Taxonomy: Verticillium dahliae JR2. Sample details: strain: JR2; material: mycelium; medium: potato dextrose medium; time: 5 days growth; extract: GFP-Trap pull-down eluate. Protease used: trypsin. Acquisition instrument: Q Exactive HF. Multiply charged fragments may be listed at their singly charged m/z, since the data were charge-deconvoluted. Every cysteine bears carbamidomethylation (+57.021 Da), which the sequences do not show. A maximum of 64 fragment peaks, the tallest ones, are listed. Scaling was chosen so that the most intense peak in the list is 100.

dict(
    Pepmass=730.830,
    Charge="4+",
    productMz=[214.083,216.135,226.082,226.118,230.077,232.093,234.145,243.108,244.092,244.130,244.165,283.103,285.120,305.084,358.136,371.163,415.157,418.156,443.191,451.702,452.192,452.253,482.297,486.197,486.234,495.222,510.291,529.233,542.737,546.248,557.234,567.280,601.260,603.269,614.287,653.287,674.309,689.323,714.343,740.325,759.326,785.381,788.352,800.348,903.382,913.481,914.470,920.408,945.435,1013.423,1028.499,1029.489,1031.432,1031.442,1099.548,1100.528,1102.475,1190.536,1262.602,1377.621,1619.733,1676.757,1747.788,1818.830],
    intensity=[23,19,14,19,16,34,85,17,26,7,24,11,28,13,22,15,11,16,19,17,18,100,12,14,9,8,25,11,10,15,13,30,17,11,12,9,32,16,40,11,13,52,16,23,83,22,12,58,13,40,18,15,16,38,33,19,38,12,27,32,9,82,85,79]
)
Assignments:
ion	m/z
y2	234.145
y4	452.253
y5	567.280
y6	714.343
y7	785.381
y8	913.481
y9	1028.499
y10	1099.548
y11	1262.602
y12	1377.621
y12++	689.323
y14	1619.733
y15	1676.757
y16	1747.788
y17	1818.830
y18++	945.435
b3	232.093
b5	418.156
b6	546.248
b7	603.269
b8	674.309
b10	788.352
b11	903.382
b11++	452.192
b12	1031.442
b13	1102.475
y2-H2O	216.135
b3-H2O	214.083
b4-H2O	285.120
b6-NH3	529.233
b11-H2O++	443.191
b12-H2O	1013.423
b13-H2O++	542.737
internal GGD	230.077
internal NQ	243.108
internal DQ	244.092
internal DK	244.130
internal NQD	358.136
internal GNQD	415.157
Proposed peptides:
* SGSADKGAGGDQAAAGNQDYADKAFDFASK (confident)
Elemental formula: C122H182N36O48; Calculated monoisotopic mass: 2919.2907 Da; Matched intensity: 76%; Cleavages seen: 22 of 29; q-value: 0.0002; Observed mass: 2919.291 Da; Residues whose order the peaks leave open: S1-S3, A4-D5, N17-Q18, F27-A28, S29-K30